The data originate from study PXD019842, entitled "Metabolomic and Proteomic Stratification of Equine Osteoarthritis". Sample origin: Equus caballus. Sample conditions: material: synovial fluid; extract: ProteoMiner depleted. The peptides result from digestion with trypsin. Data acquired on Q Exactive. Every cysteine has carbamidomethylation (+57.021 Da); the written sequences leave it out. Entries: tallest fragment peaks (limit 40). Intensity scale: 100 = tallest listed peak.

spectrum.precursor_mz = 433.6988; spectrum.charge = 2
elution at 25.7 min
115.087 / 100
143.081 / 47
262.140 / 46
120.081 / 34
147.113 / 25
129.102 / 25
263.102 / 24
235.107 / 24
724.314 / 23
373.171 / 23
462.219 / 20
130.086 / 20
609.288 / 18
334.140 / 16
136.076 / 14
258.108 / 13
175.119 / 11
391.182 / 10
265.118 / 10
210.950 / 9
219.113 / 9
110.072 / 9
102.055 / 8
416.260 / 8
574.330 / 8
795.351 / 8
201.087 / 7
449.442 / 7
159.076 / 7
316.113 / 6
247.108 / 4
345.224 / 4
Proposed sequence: AADFAEDK
Assignment confidence: confident
PTMs: none
Calculated mass: 865.3818 Da
Bond coverage: 7 of 7
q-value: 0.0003
Cleavage: one end was not made by the enzyme
Order not shown by the fragments: none
Assignments:
y1 147.113
y2 262.140
y3 391.182
y4 462.219
y5 609.288
y6 724.314
y7 795.351
b2 143.081
b3 258.108
y1-18 129.102
y1-17 130.086
y3-18 373.171
a2 115.087
internal-AE 201.087
internal-FA 219.113
internal-DF-28 235.107
internal-DF 263.102
internal-AED 316.113
internal-ADF 334.140
imm(E) 102.055
imm(F) 120.081